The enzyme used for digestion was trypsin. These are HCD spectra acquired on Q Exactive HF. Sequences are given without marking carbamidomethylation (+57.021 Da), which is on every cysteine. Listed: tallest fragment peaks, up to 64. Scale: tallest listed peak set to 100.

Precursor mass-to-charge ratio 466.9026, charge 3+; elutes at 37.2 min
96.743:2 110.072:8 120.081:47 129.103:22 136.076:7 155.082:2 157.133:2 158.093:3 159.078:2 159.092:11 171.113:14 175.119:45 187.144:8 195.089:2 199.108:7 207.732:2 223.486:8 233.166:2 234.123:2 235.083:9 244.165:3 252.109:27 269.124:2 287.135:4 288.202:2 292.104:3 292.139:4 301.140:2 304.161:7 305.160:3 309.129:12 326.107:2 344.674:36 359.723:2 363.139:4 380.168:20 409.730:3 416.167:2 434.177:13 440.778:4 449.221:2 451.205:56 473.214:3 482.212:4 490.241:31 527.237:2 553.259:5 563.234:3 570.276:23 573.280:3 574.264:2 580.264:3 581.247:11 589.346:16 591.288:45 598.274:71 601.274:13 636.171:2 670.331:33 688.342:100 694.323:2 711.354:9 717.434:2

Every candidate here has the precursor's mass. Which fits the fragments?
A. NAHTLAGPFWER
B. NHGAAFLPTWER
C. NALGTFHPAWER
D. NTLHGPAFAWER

Choice B, NHGAAFLPTWER. Matched b and y ion counts: 3 for A, 12 for B, 3 for C and 3 for D.

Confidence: 99%
Assigned peaks: Imm-H 110.072, Imm-F 120.081, y1-NH3 158.093, Imm-W 159.092, internal-PT-CO 171.113, y1 175.119, internal-HG 195.089, internal-PT 199.108, b2-NH3 235.083, b2 252.109, y2-NH3 287.135, b3-NH3 292.104, y2 304.161, b3 309.129, y5^2 344.674, b4-NH3 363.139, b4 380.168, b5-NH3 434.177, b5 451.205, y3-NH3 473.214, y3 490.241, a6 570.276, y4-H2O 573.280, y4-NH3 574.264, b6-H2O 580.264, b6-NH3 581.247, y4 591.288, b6 598.274, y5-H2O 670.331, y5 688.342, b7 711.354